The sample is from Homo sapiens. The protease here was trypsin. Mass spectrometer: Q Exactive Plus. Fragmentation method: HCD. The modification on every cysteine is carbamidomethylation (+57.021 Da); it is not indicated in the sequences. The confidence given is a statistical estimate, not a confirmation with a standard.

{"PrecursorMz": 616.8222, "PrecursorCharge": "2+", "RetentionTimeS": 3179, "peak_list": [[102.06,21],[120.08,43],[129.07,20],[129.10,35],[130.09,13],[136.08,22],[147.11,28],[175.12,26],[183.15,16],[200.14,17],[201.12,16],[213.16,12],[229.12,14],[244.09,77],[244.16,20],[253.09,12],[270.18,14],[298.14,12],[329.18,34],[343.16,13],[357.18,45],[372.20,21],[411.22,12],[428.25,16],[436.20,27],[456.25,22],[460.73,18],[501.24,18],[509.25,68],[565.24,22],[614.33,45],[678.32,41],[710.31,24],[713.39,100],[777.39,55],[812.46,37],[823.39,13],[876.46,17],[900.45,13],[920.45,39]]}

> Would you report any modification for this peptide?
Yes. Reportable: oxidation on M10.

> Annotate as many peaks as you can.
y7-64 at 713.39, b3 at 244.09, y7 at 777.39, b4 at 357.18, y6-64 at 614.33, y6 at 678.32, y8-64 at 812.46, a4 at 329.18, y4 at 436.20, y1 at 175.12, y5 at 565.24, b5 at 456.25, y4-64 at 372.20, E immonium at 102.06, b2 at 129.07, y5-64 at 501.24, y8 at 876.46, a5 at 428.25

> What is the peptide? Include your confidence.
GADLVVIEGM(ox)GR (high, 99%)